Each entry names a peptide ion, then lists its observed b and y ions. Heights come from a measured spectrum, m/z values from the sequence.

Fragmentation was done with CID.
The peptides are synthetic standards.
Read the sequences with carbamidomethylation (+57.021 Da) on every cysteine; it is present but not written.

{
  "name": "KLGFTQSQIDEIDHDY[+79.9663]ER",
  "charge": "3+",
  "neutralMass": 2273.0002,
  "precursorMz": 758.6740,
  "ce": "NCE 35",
  "ions": [[242.186, 3, "b2"], [299.208, 2, "b3"], [304.162, 1, "y2"], [381.711, 2, "b7++"], [400.142, 25, "y5++"], [445.740, 1, "b8++"], [446.276, 5, "b4"], [457.656, 9, "y6++"], [502.282, 3, "b9++"], [514.198, 6, "y7++"], [547.324, 19, "b5"], [578.719, 18, "y8++"], [624.317, 4, "b11++"], [636.232, 10, "y9++"], [662.218, 22, "y4"], [675.382, 7, "b6"], [680.859, 4, "b12++"], [692.774, 7, "y10++"], [738.372, 30, "b13++"], [762.414, 3, "b7"], [799.277, 22, "y5"], [800.320, 25, "y12++"], [806.902, 9, "b14++"], [864.349, 17, "y13++"], [890.473, 8, "b8"], [914.304, 23, "y6"], [914.873, 39, "y14++"], [985.930, 5, "b16++"], [988.407, 13, "y15++"], [1003.557, 8, "b9"], [1016.918, 100, "y16++"], [1027.388, 6, "y7"], [1050.452, 17, "b17++"], [1073.460, 82, "y17++"], [1118.584, 17, "b10"], [1156.431, 7, "y8"], [1247.627, 7, "b11"], [1271.458, 9, "y9"], [1360.711, 5, "b12"], [1384.542, 2, "y10"], [1475.738, 5, "b13"], [1599.632, 2, "y12"]]
}

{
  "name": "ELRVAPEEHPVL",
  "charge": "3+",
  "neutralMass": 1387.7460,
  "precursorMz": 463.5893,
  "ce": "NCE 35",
  "ions": [[200.121, 2, "b3++"], [285.174, 3, "b5++"], [328.223, 3, "y3"], [333.700, 2, "b6++"], [398.222, 3, "b7++"], [399.235, 2, "b3"], [410.714, 100, "y7++"], [446.232, 5, "y8++"], [531.272, 2, "b9++"], [569.341, 6, "b5"], [573.817, 2, "y10++"], [594.325, 8, "y5"], [629.333, 21, "b11++"], [723.367, 4, "y6"], [820.420, 14, "y7"]]
}

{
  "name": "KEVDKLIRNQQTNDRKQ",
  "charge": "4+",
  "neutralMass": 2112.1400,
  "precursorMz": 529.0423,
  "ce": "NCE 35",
  "ions": [[216.140, 4, "y3++"], [330.675, 1, "y5++"], [339.841, 1, "y8+++"], [357.213, 1, "b3"], [381.199, 2, "y6++"], [408.907, 3, "b10+++"], [413.755, 1, "b7++"], [431.272, 3, "y3"], [451.593, 2, "b11+++"], [472.240, 8, "b4"], [485.276, 3, "b12+++"], [491.806, 2, "b8++"], [505.278, 4, "y12+++"], [509.257, 5, "y8++"], [546.299, 3, "y4"], [548.827, 46, "b9++"], [566.279, 1, "y9++"], [586.319, 5, "y14+++"], [600.335, 2, "b5"], [612.857, 1, "b10++"], [613.666, 12, "b15+++"], [619.341, 38, "y15+++"], [644.329, 3, "y10++"], [656.364, 20, "b16+++"], [660.342, 8, "y5"], [662.356, 100, "y16+++"], [676.886, 3, "b11++"], [700.871, 10, "y11++"], [713.419, 2, "b6"], [727.410, 1, "b12++"], [757.413, 10, "y12++"], [761.390, 4, "y6"], [821.461, 2, "y13++"], [841.945, 4, "b14++"], [878.974, 3, "y14++"]]
}

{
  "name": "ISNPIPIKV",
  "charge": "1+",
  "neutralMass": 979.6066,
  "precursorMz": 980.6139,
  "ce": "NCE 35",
  "ions": [[412.219, 8, "b4"], [456.318, 100, "y4"], [525.303, 9, "b5"], [569.402, 2, "y5"], [622.356, 4, "b6"], [666.455, 41, "y6"], [735.440, 12, "b7"], [780.498, 13, "y7"], [863.535, 5, "b8"], [867.530, 3, "y8"]]
}

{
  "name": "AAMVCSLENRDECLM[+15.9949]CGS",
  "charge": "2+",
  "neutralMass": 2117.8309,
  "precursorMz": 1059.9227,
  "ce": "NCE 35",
  "ions": [[323.102, 17, "y3"], [373.190, 5, "b4"], [470.137, 48, "y4"], [533.221, 8, "b5"], [566.766, 5, "b10++"], [572.215, 2, "y9++"], [583.221, 23, "y5"], [620.253, 4, "b6"], [624.279, 4, "b11++"], [629.236, 1, "y10++"], [688.800, 3, "b12++"], [693.758, 3, "y11++"], [733.337, 12, "b7"], [743.252, 46, "y6"], [750.300, 2, "y12++"], [768.816, 10, "b13++"], [793.816, 3, "y13++"], [825.358, 17, "b14++"], [862.380, 20, "b8"], [872.295, 40, "y7"], [873.831, 13, "y14++"], [898.875, 44, "b15++"], [923.365, 25, "y15++"], [976.423, 11, "b9"], [978.891, 20, "b16++"], [987.322, 20, "y8"], [1007.401, 39, "b17++"], [1024.404, 8, "y17++"], [1132.524, 53, "b10"], [1143.423, 24, "y9"], [1247.551, 33, "b11"], [1257.466, 48, "y10"], [1376.593, 100, "b12"], [1386.508, 33, "y11"], [1499.592, 11, "y12"], [1536.624, 41, "b13"], [1586.624, 19, "y13"], [1649.708, 86, "b14"], [1746.655, 15, "y14"], [1796.743, 54, "b15"], [1845.723, 1, "y15"]]
}

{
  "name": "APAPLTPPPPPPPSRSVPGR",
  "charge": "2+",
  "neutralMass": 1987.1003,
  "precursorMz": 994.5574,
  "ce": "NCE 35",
  "ions": [[329.193, 10, "y3"], [337.187, 2, "b4"], [428.262, 2, "y4"], [450.271, 5, "b5"], [515.294, 12, "y5"], [525.296, 10, "y10++"], [551.319, 12, "b6"], [573.823, 12, "y11++"], [622.349, 50, "y12++"], [648.372, 5, "b7"], [671.395, 25, "y6"], [719.402, 75, "y14++"], [737.414, 15, "b15++"], [758.427, 12, "y7"], [769.926, 15, "y15++"], [780.930, 18, "b16++"], [826.468, 2, "y16++"], [830.464, 12, "b17++"], [842.477, 10, "b9"], [855.480, 8, "y8"], [874.994, 100, "y17++"], [907.502, 8, "b19++"], [910.513, 60, "y18++"], [939.530, 15, "b10"], [952.532, 15, "y9"], [959.039, 32, "y19++"], [1049.585, 10, "y10"], [1146.638, 2, "y11"], [1230.688, 5, "b13"], [1243.691, 15, "y12"], [1340.743, 15, "y13"], [1437.796, 50, "y14"], [1473.821, 2, "b15"], [1560.853, 8, "b16"], [1659.922, 15, "b17"], [1813.996, 8, "b19"]]
}